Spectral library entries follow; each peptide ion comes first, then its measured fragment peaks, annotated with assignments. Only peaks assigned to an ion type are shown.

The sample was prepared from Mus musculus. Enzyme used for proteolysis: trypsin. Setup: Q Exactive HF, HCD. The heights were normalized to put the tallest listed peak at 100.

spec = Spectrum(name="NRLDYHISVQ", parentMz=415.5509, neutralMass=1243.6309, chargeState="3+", msms=[(799.382, 30, "b6"), (662.325, 61, "b5"), (500.254, 35, "b8++"), (499.263, 45, "b4"), (491.249, 75, "b8-H2O++"), (456.738, 7, "b7++"), (400.195, 77, "b6++"), (271.150, 7, "b2"), (228.134, 23, "y2-H2O"), (147.076, 34, "y1"), (136.076, 32, "immonium Y"), (130.050, 100, "y1-NH3")])
Confidence in the match: confident

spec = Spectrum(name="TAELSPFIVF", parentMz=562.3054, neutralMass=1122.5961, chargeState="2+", msms=[(841.447, 4, "b8-H2O"), (746.372, 17, "b7"), (728.359, 11, "b7-H2O"), (599.308, 6, "b6"), (502.249, 10, "b5"), (484.242, 7, "b5-H2O"), (445.244, 7, "int(LSPF)"), (415.216, 5, "b4"), (358.212, 18, "int(PFI)"), (332.160, 12, "int(SPF)"), (314.174, 3, "int(AEL)"), (302.134, 14, "b3"), (265.154, 26, "y2"), (261.160, 3, "int(FI)"), (245.128, 30, "int(PF)"), (243.133, 4, "int(EL)"), (233.165, 4, "int(FI-CO)"), (217.134, 19, "int(PF-CO)"), (213.160, 5, "int(IV)"), (201.124, 7, "int(LS)"), (201.087, 5, "int(AE)"), (185.165, 5, "int(IV-CO)"), (185.092, 3, "int(SP)"), (173.092, 14, "b2"), (166.086, 58, "y1"), (155.081, 2, "b2-H2O"), (145.097, 18, "a2"), (120.081, 100, "immonium F")])
Confidence in the match: confident